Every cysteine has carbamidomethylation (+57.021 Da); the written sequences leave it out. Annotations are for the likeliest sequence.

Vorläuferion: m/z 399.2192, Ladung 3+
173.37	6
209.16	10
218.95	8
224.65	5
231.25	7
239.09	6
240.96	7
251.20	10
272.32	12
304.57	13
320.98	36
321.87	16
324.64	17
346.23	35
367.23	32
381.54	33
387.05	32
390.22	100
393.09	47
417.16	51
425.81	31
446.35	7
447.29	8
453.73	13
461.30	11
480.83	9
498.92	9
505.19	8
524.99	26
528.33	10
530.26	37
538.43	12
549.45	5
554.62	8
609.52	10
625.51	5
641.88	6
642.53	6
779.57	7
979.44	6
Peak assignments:
346.23,y3 +AQK
417.16,y4 +A
209.16,y4 2+
530.26,y5 +L
498.92,y9 2+
779.57,b7
390.22,b7 2+
425.81,b8 2+ +A
461.30,b9 2+ +A
524.99,b10 2+ +Q
979.44,y9-NH3
324.64,b6-H2O 2+
393.09,precursor-H2O 3+
Rank 1: AKHAEELAAQK
Match probability: 0.99
PTMs: none; Molecular formula: C51H86N16O17; Calculated mass: 1194.6357 Da; Precursor error: +0.1 ppm; Share of listed intensity explained: 54%; Bonds covered: 6 of 10; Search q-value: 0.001; Protein: Cyclin-T1 (CCNT1, O60563); Position in protein: 394-404; Precursor neutral mass: 1194.636 Da; Order not fixed by the main ion series: A1-K2, H3-E6

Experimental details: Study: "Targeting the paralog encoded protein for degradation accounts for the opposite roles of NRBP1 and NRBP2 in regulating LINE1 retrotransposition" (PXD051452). Source species: Homo sapiens. The sample: strain: MCF-7; material: cells; extract: immunoprecipitate, in-gel trypsin digest. Protease: trypsin. The fragment scans are low resolution (about ±0.5 m/z).